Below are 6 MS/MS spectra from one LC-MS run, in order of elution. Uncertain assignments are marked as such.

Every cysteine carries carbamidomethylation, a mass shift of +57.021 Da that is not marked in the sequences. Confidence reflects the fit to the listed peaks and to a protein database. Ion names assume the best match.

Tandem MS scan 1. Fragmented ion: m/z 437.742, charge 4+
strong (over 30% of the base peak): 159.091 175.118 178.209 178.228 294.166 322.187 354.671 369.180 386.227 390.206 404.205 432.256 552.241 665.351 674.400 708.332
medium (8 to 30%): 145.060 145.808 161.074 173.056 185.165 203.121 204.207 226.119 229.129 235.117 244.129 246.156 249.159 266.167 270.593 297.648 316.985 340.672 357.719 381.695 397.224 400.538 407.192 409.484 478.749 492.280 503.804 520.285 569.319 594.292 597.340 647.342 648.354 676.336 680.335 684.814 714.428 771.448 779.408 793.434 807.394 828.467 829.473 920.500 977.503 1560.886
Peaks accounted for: 175.118 is y(1), 246.156 is y(2), 432.256 is y(4), 674.400 is y(5), 771.448 is y(6), 386.227 is y(6)^2, 828.467 is y(7), 294.166 is b(2), 594.292 is b(5), 297.648 is b(5)^2, 708.332 is b(6), 354.671 is b(6)^2, 807.394 is b(7), 404.205 is b(7)^2, 920.500 is b(8), 977.503 is b(9), 229.129 is y(2)-NH3, 569.319 is y(10)-NH3^2, 597.340 is y(11)-H2O^2, 680.335 is a(6), 779.408 is a(7), 159.091 is immonium W
Possible peptides:
1) RHWGGNVLGPK[GG]SVAR	99%
Chemical formula: C76H122N28O20
Cleavages seen: 10 of 14
Source protein: Large ribosomal subunit protein eL8 (RPL7A, P62424)
Protein's organism: Homo sapiens

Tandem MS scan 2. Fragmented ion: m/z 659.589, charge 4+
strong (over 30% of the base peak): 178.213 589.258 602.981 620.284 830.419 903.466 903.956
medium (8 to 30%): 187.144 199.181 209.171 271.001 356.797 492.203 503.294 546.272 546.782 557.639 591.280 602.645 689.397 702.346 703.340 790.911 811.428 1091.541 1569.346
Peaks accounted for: 689.397 is y(5), 790.911 is y(12)^2, 903.466 is y(14)^2, 602.645 is y(14)^3, 620.284 is b(5), 830.419 is b(7), 703.340 is internal-PQSFDK, 602.981 is y(14)^3+i
Possible peptides:
1) HYVYGPLPQSFDKEWVAK[GG]QTK	35%
2) HYVYGPLPQSFDKEWVAKQTK[GG]	20%
3) another sequence or form	45%
Positional isomers that this scan does not fully resolve.

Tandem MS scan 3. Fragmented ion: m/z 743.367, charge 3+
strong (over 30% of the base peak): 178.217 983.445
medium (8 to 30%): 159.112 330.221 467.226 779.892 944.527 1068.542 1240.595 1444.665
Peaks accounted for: 983.445 is y(7), 1240.595 is y(10), 1444.665 is y(12), 159.112 is a(2)
Possible peptides:
1) SVEQQVIGFSGLSDDK[GG]NYK	55%
2) another sequence or form	45%

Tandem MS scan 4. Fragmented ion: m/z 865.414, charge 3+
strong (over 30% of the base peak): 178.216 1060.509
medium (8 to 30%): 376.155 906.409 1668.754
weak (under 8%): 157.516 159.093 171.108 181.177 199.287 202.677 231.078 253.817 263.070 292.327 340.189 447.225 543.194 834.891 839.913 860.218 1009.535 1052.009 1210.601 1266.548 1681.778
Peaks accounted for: 906.409 is y(6), 1266.548 is y(9), 1060.509 is y(17)^2, 376.155 is b(3), 1052.009 is y(17)-NH3^2, 340.189 is internal-PEL
Possible peptides:
1) IDM[Oxidation]VPELLSSNLCSLK[GG]CDVDR	60%
2) another sequence or form	40%

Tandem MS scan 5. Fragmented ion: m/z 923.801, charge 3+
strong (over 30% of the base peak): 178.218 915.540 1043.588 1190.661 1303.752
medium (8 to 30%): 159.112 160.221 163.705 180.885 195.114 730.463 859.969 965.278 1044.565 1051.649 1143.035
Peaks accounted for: 730.463 is y(5), 915.540 is y(7), 1043.588 is y(8), 1190.661 is y(9), 1303.752 is y(10), 859.969 is y(14)-NH3^2, 159.112 is a(2)
Possible peptides:
1) SVDETTQAMAFDGIIFQGQSLK[GG]IR	60%
2) another sequence or form	40%

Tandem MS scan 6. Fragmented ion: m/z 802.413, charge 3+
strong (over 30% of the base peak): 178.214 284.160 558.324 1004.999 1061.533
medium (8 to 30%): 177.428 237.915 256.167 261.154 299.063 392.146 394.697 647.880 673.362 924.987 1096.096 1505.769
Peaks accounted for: 558.324 is y(5), 1004.999 is y(16)^2, 1061.533 is y(17)^2, 284.160 is b(3), 673.362 is b(6), 256.167 is a(3), 392.146 is internal-FED
Possible peptides:
1) [Acetyl]-AGILFEDIFDVK[GG]DIDPEGKK	60%
2) another sequence or form	40%

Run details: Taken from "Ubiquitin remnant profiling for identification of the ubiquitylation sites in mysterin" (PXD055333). Species sampled: Homo sapiens. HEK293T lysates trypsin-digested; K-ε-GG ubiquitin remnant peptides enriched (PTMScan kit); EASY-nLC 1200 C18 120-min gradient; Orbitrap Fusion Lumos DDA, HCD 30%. Recorded for this sample: strain: HEK293T; material: cells; genotype: mysterin RING finger mutant (H4014N) overexpression; extract: K-ε-GG ubiquitin remnant peptide enrichment. Cleavage enzyme: trypsin. Mass spectrometer: Orbitrap Fusion Lumos. Fragmentation method: HCD.